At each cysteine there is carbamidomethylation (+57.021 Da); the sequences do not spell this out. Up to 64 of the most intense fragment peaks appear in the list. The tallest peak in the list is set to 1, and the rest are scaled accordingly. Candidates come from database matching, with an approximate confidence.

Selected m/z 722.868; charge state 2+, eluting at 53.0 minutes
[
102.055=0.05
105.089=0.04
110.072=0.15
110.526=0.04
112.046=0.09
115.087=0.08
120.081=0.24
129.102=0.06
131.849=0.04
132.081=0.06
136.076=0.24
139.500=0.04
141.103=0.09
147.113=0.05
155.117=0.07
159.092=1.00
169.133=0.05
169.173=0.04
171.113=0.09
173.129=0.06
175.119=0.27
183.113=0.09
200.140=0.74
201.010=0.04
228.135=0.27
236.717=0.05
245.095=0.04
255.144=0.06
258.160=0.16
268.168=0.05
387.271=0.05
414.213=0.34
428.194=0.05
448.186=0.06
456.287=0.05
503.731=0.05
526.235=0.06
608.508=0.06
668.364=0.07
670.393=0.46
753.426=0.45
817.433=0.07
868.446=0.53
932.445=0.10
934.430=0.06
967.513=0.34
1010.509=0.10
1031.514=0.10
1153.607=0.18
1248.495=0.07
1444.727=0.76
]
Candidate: NLWVDM[+15.9949]PGELVR [99%]
Backbone bonds with an ion: 7 of 11 | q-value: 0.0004 | Order not fixed by the main ion series: N1-L2, P7-E9, L10-V11
Peaks accounted for: 102.055 [E immonium], 159.092 [W immonium], 175.119 [y1], 200.140 [a2], 228.135 [b2], 245.095 [int. M[+15.9949]P], 387.271 [y3], 414.213 [b3], 670.393 [y6], 753.426 [y7-CH4SO], 817.433 [y7], 932.445 [y8], 1031.514 [y9], 1153.607 [y10-CH4SO], 1444.727 [precursor]

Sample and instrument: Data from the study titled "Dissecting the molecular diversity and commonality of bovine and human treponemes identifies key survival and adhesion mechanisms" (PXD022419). The sample: organism: Treponema pedis; material: cell pellet. The proteins underwent trypsin digestion. Acquisition was done on Q Exactive.